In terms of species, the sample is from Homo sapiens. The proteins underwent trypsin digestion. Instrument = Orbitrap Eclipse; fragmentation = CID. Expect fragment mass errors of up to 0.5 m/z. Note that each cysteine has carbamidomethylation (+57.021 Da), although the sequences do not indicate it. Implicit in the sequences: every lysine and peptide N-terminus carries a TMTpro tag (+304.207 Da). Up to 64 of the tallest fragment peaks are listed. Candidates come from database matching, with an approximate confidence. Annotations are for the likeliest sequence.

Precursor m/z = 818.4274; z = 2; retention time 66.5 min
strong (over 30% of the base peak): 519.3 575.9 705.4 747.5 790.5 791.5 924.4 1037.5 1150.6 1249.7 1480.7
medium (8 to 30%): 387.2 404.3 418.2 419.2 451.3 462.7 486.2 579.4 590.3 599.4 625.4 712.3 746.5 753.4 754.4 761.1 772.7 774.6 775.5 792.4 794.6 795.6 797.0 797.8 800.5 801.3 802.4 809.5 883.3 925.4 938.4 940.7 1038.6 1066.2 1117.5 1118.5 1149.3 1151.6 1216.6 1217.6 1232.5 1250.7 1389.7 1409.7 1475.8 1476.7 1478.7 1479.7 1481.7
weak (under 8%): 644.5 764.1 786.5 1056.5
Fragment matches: y(3) (387.2) | y(4) (486.2) | y(5) (599.4) | y(6) (712.3) | y(8) (883.3) | y(10) (1117.5) | y(11) (1232.5) | b(1) (404.3) | b(2) (519.3) | b(3) (590.3) | b(4) (753.4) | b(6) (924.4) | b(7) (1037.5) | b(8) (1150.6) | b(9) (1249.7) | b(10) (1409.7) | b(11) (1480.7) | precursor-H2O 2+ (809.5) | b(4) iso1 (754.4) | b(6) iso1 (925.4) | b(7) iso1 (1038.6) | y(10) iso1 (1118.5) | b(8) iso1 (1151.6) | b(9) iso1 (1250.7) | b(11) iso1 (1481.7)
Top hit: VDAYGNLLVCAH
Confidence: 99%
Close rivals: none
Modifications: only the fixed ones
Calculated mass: 1634.8411 Da
Precursor error: -0.5 ppm
Explained intensity: 50%
Bond coverage: 10 of 11
Protein match: Cytosolic purine 5'-nucleotidase (NT5C2, P49902)
Protein positions: 112-123
Protein's organism: Homo sapiens
Observed mass: 1634.840 Da
Order taken from the database: G5-N6